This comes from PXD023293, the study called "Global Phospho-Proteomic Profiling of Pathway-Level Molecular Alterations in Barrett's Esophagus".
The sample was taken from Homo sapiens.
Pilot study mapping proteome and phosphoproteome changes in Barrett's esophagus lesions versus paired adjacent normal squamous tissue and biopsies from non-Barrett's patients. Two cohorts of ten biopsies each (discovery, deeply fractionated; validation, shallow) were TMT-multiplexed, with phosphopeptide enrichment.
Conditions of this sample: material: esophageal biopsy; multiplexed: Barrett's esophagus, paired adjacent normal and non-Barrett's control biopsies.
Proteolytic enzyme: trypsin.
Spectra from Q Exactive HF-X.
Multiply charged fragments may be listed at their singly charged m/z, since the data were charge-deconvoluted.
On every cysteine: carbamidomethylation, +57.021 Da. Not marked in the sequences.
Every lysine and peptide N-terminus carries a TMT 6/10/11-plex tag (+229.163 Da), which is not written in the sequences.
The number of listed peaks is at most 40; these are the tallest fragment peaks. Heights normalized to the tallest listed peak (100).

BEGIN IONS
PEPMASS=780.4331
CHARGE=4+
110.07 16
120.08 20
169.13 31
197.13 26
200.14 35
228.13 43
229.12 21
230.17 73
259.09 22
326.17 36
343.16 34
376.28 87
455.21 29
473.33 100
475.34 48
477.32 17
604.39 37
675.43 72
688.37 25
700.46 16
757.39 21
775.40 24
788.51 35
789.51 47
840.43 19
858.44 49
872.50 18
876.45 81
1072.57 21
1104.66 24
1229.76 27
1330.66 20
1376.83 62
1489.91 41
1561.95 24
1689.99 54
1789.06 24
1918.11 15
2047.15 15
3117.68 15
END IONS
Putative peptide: EISESTPVEEVEALFKGDNLPK
Est. probability: 99%
Formula: C131[13C]12H231N28[15N]3O45; Monoisotopic mass: 3117.7054 Da; Mass error: -0.7 ppm; Cleavages seen: 14 of 21; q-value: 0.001; Protein match: La-related protein 4B (LARP4B, Q92615); Order not fixed by the main ion series: E1-E4, P7-V8, E12-A13, G17-D18, N19-L20
Fragment ions: y1 at 376.28, y2 at 473.33, y4 at 700.46, y6 at 872.50, y7 at 1229.76, y8 at 1376.83, y9 at 1489.91, y11 at 1689.99, y12 at 1789.06, y13 at 1918.11, y14 at 2047.15, b4 at 688.37, b5 at 775.40, b6 at 876.45, b8 at 1072.57, b10 at 1330.66, b5-H2O at 757.39, b6-H2O at 858.44, int. PV-CO at 169.13, int. PV at 197.13, int. NL-CO at 200.14, int. NL at 228.13, int. VE at 229.12, int. EE at 259.09, int. PVE at 326.17, int. DNL at 343.16, int. PVEE at 455.21, F immonium at 120.08, intact tag at 230.17